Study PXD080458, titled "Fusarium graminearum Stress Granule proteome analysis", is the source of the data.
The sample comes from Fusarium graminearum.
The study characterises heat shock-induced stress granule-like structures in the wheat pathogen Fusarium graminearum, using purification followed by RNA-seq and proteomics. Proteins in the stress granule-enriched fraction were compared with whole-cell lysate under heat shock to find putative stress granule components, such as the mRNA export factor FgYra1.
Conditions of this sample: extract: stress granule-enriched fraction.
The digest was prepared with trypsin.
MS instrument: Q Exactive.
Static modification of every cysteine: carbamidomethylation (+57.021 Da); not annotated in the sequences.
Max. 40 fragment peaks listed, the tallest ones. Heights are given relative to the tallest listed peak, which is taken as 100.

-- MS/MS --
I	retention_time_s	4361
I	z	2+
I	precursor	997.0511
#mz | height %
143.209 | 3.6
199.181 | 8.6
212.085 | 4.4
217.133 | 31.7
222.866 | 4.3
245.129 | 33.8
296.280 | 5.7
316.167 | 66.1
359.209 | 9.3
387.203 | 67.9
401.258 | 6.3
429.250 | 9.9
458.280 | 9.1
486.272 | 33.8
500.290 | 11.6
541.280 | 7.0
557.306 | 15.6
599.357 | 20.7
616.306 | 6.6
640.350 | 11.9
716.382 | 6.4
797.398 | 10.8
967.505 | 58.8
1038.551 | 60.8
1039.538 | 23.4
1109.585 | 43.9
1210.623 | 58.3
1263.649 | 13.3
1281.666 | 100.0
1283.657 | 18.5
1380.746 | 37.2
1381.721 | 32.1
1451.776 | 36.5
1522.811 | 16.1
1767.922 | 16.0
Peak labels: 797.398 -> y6 | 967.505 -> y8 | 1038.551 -> y9 | 1109.585 -> y10 | 1210.623 -> y11 | 1281.666 -> y12 | 1380.746 -> y13 | 1451.776 -> y14 | 1522.811 -> y15 | 1263.649 -> y12-18 | 199.181 -> a2 | 217.133 -> int. PF-28 | 245.129 -> int. PF | 316.167 -> int. PFA | 387.203 -> int. PFAA | 429.250 -> int. IPFA | 486.272 -> int. PFAAV
Peptide call: LIPFAAVATAAGLNTYLMR 99%
Elemental formula: C92H149N23O24S
Monoisotopic mass: 1992.0867 Da
Precursor mass error: +0.5 ppm
Explained intensity: 76%
Protein match: Sidoreflexin (FUG_LOCUS103828, A0A2H3FYF7)
Protein positions: 183-201
Organism: Gibberella zeae
Neutral mass: 1992.088 Da